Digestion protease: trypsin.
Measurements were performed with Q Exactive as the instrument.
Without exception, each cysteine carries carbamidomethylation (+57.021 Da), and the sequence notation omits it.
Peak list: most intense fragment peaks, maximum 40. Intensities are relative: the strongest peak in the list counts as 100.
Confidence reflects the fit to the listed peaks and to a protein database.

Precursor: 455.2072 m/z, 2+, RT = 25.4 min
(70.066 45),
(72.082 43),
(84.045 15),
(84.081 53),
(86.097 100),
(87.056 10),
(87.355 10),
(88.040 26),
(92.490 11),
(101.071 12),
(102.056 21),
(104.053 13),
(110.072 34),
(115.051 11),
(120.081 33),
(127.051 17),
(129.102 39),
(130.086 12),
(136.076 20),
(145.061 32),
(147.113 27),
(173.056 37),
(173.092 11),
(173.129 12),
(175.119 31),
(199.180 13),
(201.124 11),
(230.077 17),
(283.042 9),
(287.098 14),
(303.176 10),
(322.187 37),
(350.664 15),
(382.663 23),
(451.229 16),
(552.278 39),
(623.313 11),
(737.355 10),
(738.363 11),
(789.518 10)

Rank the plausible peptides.
DGGGATEFR, confident

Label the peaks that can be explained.
  84.045 imm. E-H2O
  88.040 a1+
  102.056 imm. E
  120.081 imm. F
  145.061 a2+
  173.056 b2+
  175.119 y1+
  230.077 b3+
  287.098 b4+
  322.187 y2+
  451.229 y3+
  552.278 y4+
  623.313 y5+
  737.355 y7+

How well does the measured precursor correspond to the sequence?
The calculated value is m/z 455.2067, and the resulting error is +1.1 ppm.

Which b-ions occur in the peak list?
b2, b3 and b4.

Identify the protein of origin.
Urocanate hydratase (UROC1, A0A671W113), residues 459 to 467.

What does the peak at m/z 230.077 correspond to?
The signal at m/z 230.077 is annotated b3+: the first 3 residues (DGG), charge 1+.